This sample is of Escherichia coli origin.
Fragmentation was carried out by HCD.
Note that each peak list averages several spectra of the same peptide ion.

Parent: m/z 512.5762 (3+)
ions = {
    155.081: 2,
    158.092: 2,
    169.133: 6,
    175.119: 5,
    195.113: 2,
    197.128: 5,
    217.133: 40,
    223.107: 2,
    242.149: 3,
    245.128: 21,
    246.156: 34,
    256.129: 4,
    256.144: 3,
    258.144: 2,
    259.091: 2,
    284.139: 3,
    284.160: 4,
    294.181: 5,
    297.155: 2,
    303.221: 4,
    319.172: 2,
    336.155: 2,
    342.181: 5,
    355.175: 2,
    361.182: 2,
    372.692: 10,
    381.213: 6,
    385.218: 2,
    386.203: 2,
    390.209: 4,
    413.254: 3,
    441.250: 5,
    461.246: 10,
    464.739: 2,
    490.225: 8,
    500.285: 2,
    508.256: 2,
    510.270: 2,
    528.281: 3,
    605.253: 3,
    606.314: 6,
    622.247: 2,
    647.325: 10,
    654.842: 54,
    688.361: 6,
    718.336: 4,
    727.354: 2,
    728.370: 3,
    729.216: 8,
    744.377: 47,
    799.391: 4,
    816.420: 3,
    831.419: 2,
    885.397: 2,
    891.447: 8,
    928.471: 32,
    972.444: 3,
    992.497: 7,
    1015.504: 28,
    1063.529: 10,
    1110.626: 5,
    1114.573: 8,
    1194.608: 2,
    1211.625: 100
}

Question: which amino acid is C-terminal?
It is arginine (R).

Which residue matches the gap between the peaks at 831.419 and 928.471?
Peak-to-peak difference 97.052; matches proline (P), residue mass 97.053.

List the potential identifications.
FPPVS[Phospho]PLLDEDAR (0.99)

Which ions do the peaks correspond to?
y1-17 158.09, y1 175.12, a2 217.13, b2 245.13, y2 246.16, int. PPV 294.18, b3 342.18, y3 361.18, a4 413.25, b4 441.25, y8^2+ 464.74, y4 490.23, b5-98 510.27, y5 605.25, y6 718.34, y7 831.42, y8 928.47

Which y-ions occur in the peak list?
y1, y2, y3, y4, y5, y6, y7 and y8.

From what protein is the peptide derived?
Anthranilate synthase component 1 (trpE, P00895), residues 105 to 117.